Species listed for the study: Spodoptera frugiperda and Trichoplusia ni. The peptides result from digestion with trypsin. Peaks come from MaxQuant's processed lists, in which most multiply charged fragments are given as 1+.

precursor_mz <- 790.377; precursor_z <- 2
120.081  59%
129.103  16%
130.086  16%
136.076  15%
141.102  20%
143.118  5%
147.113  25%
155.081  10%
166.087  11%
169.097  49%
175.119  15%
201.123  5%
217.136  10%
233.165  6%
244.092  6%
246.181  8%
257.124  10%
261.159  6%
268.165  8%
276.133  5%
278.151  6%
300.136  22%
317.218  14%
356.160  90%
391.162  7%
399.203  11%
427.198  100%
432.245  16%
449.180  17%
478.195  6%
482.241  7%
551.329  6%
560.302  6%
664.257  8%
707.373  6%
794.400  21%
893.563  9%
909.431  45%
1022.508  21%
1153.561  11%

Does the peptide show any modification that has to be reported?
Yes, specifically cyclisation to pyroglutamate on the N-terminus.

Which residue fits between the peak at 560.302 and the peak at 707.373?
Gap of 147.071 observed, consistent with residue mass 147.068 for phenylalanine (F).

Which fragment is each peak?
imm(F) (120.081); y1-H2O (129.103); y1-NH3 (130.086); int. PA-CO (141.102); y1 (147.113); int. PA (169.097); int. QD (244.092); y2 (246.181); int. FQ (276.133); int. PAM (300.136); y3 (317.218); b3 (356.160); int. FQD (391.162); a4 (399.203); b4 (427.198); y4 (432.245); int. DSFQ (478.195); y5 (560.302); y6 (707.373); y7 (794.400); y8 (909.431); y9 (1022.508); y10 (1153.561)

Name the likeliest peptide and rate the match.
(-17.03)-QFPAMIDSFQDAVK (high, 99%)